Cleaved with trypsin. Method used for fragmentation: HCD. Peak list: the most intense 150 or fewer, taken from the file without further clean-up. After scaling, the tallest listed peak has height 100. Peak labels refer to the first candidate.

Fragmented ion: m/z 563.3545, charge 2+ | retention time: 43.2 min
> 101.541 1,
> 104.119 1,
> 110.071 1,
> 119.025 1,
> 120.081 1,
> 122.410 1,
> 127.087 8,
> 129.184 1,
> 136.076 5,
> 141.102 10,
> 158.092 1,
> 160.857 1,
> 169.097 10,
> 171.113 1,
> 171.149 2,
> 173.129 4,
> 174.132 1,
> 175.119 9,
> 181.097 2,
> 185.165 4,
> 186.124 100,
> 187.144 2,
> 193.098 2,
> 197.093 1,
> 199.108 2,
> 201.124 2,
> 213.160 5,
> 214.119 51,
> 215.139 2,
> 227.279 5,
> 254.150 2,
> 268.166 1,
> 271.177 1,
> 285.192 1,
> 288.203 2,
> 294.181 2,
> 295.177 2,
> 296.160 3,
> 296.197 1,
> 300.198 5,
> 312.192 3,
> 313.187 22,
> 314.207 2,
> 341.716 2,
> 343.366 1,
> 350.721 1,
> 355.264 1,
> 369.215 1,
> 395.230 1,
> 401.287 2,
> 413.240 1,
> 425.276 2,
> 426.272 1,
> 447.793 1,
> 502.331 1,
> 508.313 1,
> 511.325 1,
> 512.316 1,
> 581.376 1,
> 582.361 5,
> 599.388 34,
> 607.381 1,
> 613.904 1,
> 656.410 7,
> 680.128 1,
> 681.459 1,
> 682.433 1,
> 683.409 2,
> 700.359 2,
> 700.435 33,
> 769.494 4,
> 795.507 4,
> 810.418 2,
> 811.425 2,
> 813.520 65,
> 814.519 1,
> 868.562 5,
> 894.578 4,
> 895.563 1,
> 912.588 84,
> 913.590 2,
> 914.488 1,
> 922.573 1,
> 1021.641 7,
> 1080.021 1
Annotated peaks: 175.119 y1 +R; 288.203 y2 +L; 401.287 y3 +I; 502.331 y4 +T; 599.388 y5 +P; 300.198 y5(2+); 700.435 y6 +T; 350.721 y6(2+); 813.520 y7 +L; 912.588 y8 +V; 214.119 b2 +NV; 313.187 b3 +V; 426.272 b4 +L; 158.092 y1-NH3; 271.177 y2-NH3; 581.376 y5-H2O; 582.361 y5-NH3; 683.409 y6-NH3; 341.716 y6-H2O(2+); 795.507 y7-H2O; 894.578 y8-H2O; 895.563 y8-NH3; 447.793 y8-H2O(2+); 197.093 b2-NH3; 295.177 b3-H2O; 296.160 b3-NH3; 186.124 a2; 285.192 a3; 171.113 internal TP-CO; 181.097 internal TP-H2O; 185.165 internal VL-CO; 187.144 internal LT-CO; 199.108 internal TP; 213.160 internal VL; 215.139 internal LT; 294.181 internal LTP-H2O; 296.197 internal VLT-H2O; 312.192 internal LTP; 314.207 internal VLT; 413.240 internal LTPT; 425.276 internal PTIL; 814.519 y7 13C; 913.590 y8 13C
ID: NVVLTPTILR
Certainty: 0.99
Molecular formula: C51H92N14O14
Matched intensity: 82%
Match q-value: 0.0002
Precursor neutral mass: 1124.694 Da
Cleavage: one end was not made by the enzyme